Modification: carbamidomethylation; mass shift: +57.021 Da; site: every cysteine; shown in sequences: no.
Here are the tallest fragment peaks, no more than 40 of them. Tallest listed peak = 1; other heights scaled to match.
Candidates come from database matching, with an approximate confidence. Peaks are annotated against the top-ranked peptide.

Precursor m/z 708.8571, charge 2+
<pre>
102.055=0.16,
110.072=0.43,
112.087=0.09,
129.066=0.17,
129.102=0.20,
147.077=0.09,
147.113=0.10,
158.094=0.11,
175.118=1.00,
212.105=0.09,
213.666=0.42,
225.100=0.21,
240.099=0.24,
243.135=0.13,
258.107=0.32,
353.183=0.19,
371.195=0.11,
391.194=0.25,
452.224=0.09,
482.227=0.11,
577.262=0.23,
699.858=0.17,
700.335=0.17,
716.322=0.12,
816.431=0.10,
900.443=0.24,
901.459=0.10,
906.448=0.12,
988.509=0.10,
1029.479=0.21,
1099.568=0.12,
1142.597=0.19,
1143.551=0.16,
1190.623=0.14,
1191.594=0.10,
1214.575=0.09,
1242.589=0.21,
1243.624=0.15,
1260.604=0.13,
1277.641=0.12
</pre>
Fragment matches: y1 (175.118), b2 (258.107), y3 (391.194), b2-H2O (240.099), y8-NH3 (900.443), y5 (577.262), b11 (1242.589), y9-NH3 (1029.479), b3-H2O (353.183), y10-NH3 (1142.597), parent-H2O++ (699.858), parent-NH3++ (700.335), a1 (102.055), internal-LE (243.135), y6-NH3 (716.322), y1-NH3 (158.094), b3 (371.195), b4-H2O (482.227), R-NH3 immonium (112.087)
Best hit: EQLEALRGESER
P(correct): 90%
Molecular formula: C57H97N19O23
Error: -0.6 ppm
Intensity explained: 57%
Bond coverage: 5 of 11
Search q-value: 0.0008
From protein: Chaperone protein ClpB (clpB, P9WPD1)
Location: 478-489
Residues the ladder does not order: E1-Q2, E4-R7, G8-E9, S10-E11

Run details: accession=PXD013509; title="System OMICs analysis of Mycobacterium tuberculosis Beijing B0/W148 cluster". Source species: Mycobacterium tuberculosis. Sample conditions: material: cells; medium: Middlebrook 7H9 with OADC; extract: whole-cell lysate, in-gel trypsin digest. The proteins were cleaved with trypsin. Instrument used: Q Exactive.